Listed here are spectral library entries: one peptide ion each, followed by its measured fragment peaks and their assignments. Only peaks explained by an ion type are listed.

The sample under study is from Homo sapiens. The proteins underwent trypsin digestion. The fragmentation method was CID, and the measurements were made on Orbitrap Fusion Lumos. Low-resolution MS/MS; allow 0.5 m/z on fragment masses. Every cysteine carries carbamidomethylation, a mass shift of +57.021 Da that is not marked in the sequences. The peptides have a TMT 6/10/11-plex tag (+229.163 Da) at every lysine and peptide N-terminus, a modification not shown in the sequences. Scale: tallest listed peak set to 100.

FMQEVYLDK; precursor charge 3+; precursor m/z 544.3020
[302.74,6] y3(2+)
[376.21,26] y1
[383.21,6] b4(2+)
[384.28,22] y4(2+)
[432.75,36] b5(2+)
[473.27,4] y2-H2O
[491.31,91] y2
[492.26,7] y2 13C
[514.34,100] b6(2+)
[570.87,73] b7(2+)
[604.36,36] y3
[605.33,6] y3 13C
[765.41,14] b4
[766.38,3] b4 13C
[767.39,23] y4
[768.39,3] y4 13C
[864.45,45] b5
[865.49,7] b5 13C
[1027.47,20] b6
[1028.48,4] b6 13C
ID confidence: very strong